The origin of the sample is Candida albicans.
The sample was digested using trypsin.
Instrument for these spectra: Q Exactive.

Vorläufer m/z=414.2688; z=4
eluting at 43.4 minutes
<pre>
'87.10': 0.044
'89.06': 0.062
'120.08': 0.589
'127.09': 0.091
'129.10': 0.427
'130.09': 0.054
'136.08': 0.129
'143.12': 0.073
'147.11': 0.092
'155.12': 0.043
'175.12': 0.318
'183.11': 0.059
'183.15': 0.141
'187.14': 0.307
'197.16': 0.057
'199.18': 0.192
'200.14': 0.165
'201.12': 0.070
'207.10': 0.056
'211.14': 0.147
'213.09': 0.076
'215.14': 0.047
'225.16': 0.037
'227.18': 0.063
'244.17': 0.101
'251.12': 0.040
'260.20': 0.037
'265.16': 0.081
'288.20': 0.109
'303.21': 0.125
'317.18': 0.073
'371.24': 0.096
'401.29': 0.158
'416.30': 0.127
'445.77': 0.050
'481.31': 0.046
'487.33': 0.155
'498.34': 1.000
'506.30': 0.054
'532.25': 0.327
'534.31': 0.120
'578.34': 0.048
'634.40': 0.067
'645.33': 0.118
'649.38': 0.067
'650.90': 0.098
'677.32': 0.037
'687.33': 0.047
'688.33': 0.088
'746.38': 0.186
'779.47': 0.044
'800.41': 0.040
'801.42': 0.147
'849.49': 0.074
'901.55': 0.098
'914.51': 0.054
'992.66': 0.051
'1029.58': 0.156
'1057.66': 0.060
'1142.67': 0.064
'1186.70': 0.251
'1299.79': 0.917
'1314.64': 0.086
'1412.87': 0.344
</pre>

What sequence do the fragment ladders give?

Precursor m/z = 414.2688, charge = 4+, neutral mass = 1653.046 Da.

y ladder as read from the C-terminus, with water plus a proton (19.018) as the base:
y1 175.12: +156.10 = R
y2 303.21: +128.09 = K
y3 416.30: +113.09 = L/I
y4 487.33: +71.03 = A
y5 634.40: +147.07 = F
y? 901.55: +267.15 = a stretch of undetermined residues
y? 1057.66: +156.11 = R
y? 1186.70: +129.04 = E
y? 1299.79: +113.09 = L/I
y? 1412.87: +113.08 = L/I
Gap between the last y ion and the whole peptide (MH+): 241.18 = a gap that may be K + L/I (this step gives no order)

Combined: [241.18]LLER[267.15]FALKR. These steps give only the mass of each gap. Leu and Ile weigh the same, so both are written L.

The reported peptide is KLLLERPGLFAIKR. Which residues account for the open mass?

241.18 Da is KL, whose residues add up to 241.179.
267.15 Da is PGL, whose residues add up to 267.158.
Its calculated mass is 1653.045 Da, and the precursor gives 1653.046.

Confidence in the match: 0.99
Ion assignments: {"120.08": "F immonium", "175.12": "y1", "200.14": "y3-NH3 2+", "225.16": "b2-NH3", "244.17": "y4 2+", "303.21": "y2", "416.30": "y3", "445.77": "b8-NH3 2+", "487.33": "y4", "634.40": "y5", "901.55": "y8", "1057.66": "y9", "1186.70": "y10", "1299.79": "y11", "1412.87": "y12"}
Probable second peptide in the scan: TIRYPDPLIR (3+, m/z 415.24): b2 215.14, y2 288.20, b3 371.24, y3 401.29, y4 498.34, b4 534.31, b6 746.38, y8 1029.58, y9 1142.67